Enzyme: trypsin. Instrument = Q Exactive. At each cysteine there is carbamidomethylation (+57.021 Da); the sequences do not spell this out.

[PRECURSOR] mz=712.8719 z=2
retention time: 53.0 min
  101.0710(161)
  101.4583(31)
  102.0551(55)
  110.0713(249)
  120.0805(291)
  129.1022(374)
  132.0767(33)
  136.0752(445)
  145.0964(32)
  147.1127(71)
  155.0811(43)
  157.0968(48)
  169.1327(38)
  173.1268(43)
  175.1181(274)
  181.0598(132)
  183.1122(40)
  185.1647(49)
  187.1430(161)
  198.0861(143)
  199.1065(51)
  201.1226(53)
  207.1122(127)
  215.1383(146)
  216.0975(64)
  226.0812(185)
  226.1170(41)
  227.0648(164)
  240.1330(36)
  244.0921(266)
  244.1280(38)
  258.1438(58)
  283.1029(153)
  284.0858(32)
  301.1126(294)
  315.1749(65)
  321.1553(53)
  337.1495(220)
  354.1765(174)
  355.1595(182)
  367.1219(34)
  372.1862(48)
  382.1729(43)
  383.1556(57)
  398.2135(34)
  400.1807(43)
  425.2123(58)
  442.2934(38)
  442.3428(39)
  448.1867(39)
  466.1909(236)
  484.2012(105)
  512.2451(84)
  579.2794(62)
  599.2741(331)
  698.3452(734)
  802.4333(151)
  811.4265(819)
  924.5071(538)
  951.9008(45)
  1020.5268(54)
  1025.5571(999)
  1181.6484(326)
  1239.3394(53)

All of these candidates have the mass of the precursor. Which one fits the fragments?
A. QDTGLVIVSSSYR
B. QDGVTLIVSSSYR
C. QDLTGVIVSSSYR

B fits best.

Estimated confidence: very high
Ion assignments:
101.0710	a_1
129.1022	internal-GV-CO
136.0752	immonium Y
157.0968	internal-GV
173.1268	internal-VT-CO
175.1181	y_1
183.1122	internal-VT-H2O
187.1430	internal-TL-CO
201.1226	internal-VT
215.1383	internal-TL
216.0975	a_2
226.0812	b_2-H2O
227.0648	b_2-NH3
240.1330	internal-GVT-H2O
244.0921	b_2
258.1438	internal-GVT
283.1029	b_3-H2O
284.0858	b_3-NH3
301.1126	b_3
321.1553	y_2-NH3
372.1862	a_4
382.1729	b_4-H2O
383.1556	b_4-NH3
400.1807	b_4
425.2123	y_3
484.2012	b_5-NH3
512.2451	y_4
599.2741	y_5
698.3452	y_6
811.4265	y_7
924.5071	y_8
1025.5571	y_9
1181.6484	y_11